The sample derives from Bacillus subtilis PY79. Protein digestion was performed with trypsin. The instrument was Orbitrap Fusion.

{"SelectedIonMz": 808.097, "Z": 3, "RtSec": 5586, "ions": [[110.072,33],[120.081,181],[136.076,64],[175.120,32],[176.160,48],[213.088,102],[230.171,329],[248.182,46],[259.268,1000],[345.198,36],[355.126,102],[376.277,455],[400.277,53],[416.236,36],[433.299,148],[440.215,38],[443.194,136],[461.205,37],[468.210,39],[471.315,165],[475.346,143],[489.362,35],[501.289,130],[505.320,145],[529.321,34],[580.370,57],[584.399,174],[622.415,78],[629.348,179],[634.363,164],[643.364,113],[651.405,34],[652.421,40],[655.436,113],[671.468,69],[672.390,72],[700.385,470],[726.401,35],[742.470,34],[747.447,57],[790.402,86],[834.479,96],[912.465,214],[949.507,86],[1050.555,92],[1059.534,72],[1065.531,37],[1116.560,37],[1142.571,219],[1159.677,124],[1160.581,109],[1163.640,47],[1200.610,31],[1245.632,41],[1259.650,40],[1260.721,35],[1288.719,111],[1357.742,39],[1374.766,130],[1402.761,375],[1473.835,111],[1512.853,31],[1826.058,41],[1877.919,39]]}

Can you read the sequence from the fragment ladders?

The precursor ion (m/z 808.097, charge 3+) has a neutral mass of 2421.269 Da.

y ladder from the C-terminus, baseline water + proton = 19.018:
y1 376.277: +357.259 = K(+229.16)
y2 505.320: +129.043 = E
y3 634.363: +129.043 = E
y4 747.447: +113.084 = L/I
y5 834.479: +87.032 = S
y6 949.507: +115.028 = maybe D
y7 1050.555: +101.048 = T
y8 1163.640: +113.085 = L/I
MH+ exceeds the last y ion by 1258.64, corresponding to an unresolved gap

b series read N-terminus first; origin at a proton (1.007):
b? 501.289: +500.282 = a gap that may be D + R, after taking off the terminal +229.16 (this step gives no order)
b? 629.348: +128.059 = Q
b? 700.385: +71.037 = A
b? 912.465: +212.080 = a gap that may be D + P (this step gives no order)
b? 1059.534: +147.069 = F
b? 1160.581: +101.047 = T
b? 1259.650: +99.069 = V

Partial sequence: <gap 500.282>QA<gap 212.080>FTVLT<gap 115.028>SLEEK[+229.1629]. L stands for leucine or isoleucine, which have the same mass.

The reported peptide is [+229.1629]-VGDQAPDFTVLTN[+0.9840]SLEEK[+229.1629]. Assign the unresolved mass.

- [+229.1629]-VGD: calculated 500.280, observed 500.282
- PD: calculated 212.080, observed 212.080
- N[+0.9840]: calculated 115.027, observed 115.028
Whole peptide: calculated 2421.268 Da, measured 2421.269.

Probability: 99%
Annotated peaks: 120.08 Imm-F | 230.17 cleaved tag | 376.28 y1 | 461.21 int PDFT | 501.29 b3 | 505.32 y2 | 629.35 b4 | 634.36 y3 | 672.39 a5 | 700.39 b5 | 747.45 y4 | 834.48 y5 | 912.47 b7 | 949.51 y6 | 1050.56 y7 | 1059.53 b8 | 1142.57 b9-18 | 1160.58 b9 | 1163.64 y8 | 1259.65 b10